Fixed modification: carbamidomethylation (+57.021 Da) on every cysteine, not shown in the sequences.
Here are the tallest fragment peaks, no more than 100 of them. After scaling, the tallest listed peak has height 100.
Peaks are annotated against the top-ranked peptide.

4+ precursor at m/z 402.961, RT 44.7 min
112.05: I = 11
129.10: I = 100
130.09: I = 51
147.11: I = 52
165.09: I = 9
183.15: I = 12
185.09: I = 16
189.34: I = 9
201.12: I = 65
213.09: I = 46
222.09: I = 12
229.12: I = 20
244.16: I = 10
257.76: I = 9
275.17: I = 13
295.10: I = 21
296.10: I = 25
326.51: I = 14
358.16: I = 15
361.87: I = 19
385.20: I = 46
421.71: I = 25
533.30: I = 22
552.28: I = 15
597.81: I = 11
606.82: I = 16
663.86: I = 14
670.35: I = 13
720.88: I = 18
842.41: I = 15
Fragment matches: y1-H2O at 129.10 | y1-NH3 at 130.09 | y1 at 147.11 | int. DLE at 358.16 | y10³⁺ at 361.87 | y14⁴⁺ at 385.20 | y8²⁺ at 421.71 | y5 at 533.30 | y11-H2O²⁺ at 597.81 | y11²⁺ at 606.82 | y6 at 670.35 | y13²⁺ at 720.88 | y8 at 842.41
Top candidate: APDLELKGDHGETVK
Reliability: 0.99
Other candidates: none close
Modifications: none
Chemical formula: C69H113N19O25
Matched intensity: 55%
Cleavages seen: 8 of 14
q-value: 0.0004
Source protein: Peroxiredoxin Bcp (ygaF, Q796Y8)
Organism: Bacillus subtilis
Neutral mass: 1607.815 Da

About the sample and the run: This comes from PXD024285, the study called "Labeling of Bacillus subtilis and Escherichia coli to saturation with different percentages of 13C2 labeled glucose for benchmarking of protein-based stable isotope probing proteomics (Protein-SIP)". The study covers Escherichia coli and Bacillus subtilis subsp. subtilis 6051-HGW. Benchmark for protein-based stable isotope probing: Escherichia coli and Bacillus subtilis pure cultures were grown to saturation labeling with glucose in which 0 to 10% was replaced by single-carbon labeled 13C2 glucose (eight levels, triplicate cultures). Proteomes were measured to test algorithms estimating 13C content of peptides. Experimental condition: strain: ATCC 6051; material: cells; medium: Bacillus minimal medium with glucose; treatment: glucose-2-13C labeling; dose: 0% 13C2 glucose (natural abundance). Enzyme: trypsin. Fragmentation: HCD; instrument: Q Exactive Plus.